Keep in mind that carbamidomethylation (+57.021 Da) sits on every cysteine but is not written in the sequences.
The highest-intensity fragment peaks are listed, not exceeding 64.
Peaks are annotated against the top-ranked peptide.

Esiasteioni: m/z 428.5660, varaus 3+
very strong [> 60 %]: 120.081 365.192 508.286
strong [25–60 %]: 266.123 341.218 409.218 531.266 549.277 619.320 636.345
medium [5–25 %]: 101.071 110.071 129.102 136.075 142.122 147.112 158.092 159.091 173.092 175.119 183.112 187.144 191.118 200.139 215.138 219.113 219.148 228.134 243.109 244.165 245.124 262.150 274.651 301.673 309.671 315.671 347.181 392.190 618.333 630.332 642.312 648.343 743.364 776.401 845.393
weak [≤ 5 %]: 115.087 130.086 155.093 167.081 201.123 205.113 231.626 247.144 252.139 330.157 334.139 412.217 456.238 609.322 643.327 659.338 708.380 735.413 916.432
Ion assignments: y1 = 175.119, y2 = 262.150, y3 = 409.218, y3 2+ = 205.113, y4 = 508.286, y5 = 636.345, y6 = 735.413, b2 = 266.123, b3 = 365.192, b4 2+ = 231.626, b5 = 549.277, b6 = 648.343, b7 = 776.401, y1-NH3 = 158.092, y2-NH3 = 245.124, y3-NH3 = 392.190, y5-H2O = 618.333, y5-NH3 = 619.320, y5-H2O 2+ = 309.671, b3-H2O = 347.181, b5-H2O = 531.266, b6-H2O = 630.332, b6-H2O 2+ = 315.671, int. QV-CO = 200.139, int. VF-CO = 219.148, int. QV = 228.134, int. VF = 247.144, int. QVPS = 412.217, Q immonium = 101.071, H immonium = 110.071, F immonium = 120.081
Best match: HQVPSVQVFSR
Certainty: 99%
Precursor mass error: -1.6 ppm | Explained intensity: 72% | Backbone bonds with an ion: 9 of 10 | Protein: Interleukin-6 receptor subunit beta (IL6ST, P40189) | Location: 769-779 | Observed mass: 1282.676 Da

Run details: Taxon: Homo sapiens. The peptides come from proteins digested with trypsin. Peptide fragmentation: HCD.